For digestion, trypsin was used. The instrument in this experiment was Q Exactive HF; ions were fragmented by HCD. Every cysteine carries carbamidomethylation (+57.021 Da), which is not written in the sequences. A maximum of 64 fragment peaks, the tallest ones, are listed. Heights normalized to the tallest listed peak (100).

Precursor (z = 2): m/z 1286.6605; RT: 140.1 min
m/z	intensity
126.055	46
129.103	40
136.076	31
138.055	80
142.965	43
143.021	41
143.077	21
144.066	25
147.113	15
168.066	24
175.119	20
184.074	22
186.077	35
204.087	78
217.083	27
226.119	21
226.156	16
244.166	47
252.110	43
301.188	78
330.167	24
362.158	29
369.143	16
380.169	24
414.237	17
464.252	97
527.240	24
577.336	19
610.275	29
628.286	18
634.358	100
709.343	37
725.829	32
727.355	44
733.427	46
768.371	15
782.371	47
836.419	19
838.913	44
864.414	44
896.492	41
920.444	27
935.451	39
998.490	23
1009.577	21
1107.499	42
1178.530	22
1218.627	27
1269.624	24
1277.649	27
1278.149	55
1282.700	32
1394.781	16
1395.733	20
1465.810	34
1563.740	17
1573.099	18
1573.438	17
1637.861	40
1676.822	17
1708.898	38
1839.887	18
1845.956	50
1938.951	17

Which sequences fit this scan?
{"HNQFTVHAGDAGTNILYVGIYGPK": 0.99}

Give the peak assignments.
y1 = 147.11 | y2 = 244.17 | y3 = 301.19 | y4 = 464.25 | y5 = 577.34 | y6 = 634.36 | y7 = 733.43 | y8 = 896.49 | y9 = 1009.58 | y13 = 1394.78 | y14 = 1465.81 | y16 = 1637.86 | y17 = 1708.90 | y18 = 1845.96 | b2 = 252.11 | b3 = 380.17 | b4 = 527.24 | b5 = 628.29 | b6 = 727.36 | b7 = 864.41 | b8 = 935.45 | b10 = 1107.50 | b11 = 1178.53 | b14^2 = 725.83 | b15 = 1563.74 | b15^2 = 782.37 | b16 = 1676.82 | b16^2 = 838.91 | b17 = 1839.89 | b17^2 = 920.44 | b18 = 1938.95 | b19^2 = 998.49 | y1-H2O = 129.10 | y2-H2O = 226.16 | b3-H2O = 362.16 | b5-H2O = 610.28 | b6-H2O = 709.34 | a7 = 836.42 | parent-H2O^2 = 1277.65 | parent-NH3^2 = 1278.15 | Imm-Y = 136.08

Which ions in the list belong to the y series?
y1, y2, y3, y4, y5, y6, y7, y8, y9, y13, y14, y16, y17 and y18.